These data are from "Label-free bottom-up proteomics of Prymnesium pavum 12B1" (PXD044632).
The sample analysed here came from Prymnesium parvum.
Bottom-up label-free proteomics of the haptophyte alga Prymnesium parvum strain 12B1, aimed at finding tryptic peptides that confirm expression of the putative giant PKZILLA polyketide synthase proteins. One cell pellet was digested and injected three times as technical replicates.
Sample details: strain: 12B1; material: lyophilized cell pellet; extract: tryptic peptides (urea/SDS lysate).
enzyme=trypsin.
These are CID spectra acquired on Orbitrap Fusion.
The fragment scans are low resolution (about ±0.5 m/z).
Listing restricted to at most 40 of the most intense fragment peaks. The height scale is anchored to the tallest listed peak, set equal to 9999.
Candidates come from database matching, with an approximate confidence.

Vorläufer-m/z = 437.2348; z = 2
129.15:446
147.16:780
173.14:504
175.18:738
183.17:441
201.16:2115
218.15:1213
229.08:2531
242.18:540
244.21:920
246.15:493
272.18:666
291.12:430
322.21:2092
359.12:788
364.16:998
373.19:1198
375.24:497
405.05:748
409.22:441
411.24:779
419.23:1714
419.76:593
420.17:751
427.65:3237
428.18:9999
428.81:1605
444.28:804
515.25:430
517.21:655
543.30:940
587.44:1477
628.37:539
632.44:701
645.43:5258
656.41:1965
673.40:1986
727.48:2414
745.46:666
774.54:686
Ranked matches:
1. VEGAAAEVK: 95%
Molecular formula: C37H64N10O14
Matched intensity: 28%
Protein match: Peptidylamidoglycolate lyase (AB1Y20_020739, A0AB34JYA8)
Location: 145-153
Protein's organism: Prymnesium parvum
Measured neutral mass: 872.455 Da
Stretches of unproven order: G3-A4
Assigned peaks:
147.16 → y1
246.15 → y2
375.24 → y3
517.21 → y5
645.43 → y7
774.54 → y8
229.08 → b2
727.48 → b8
129.15 → y1-H2O
201.16 → a2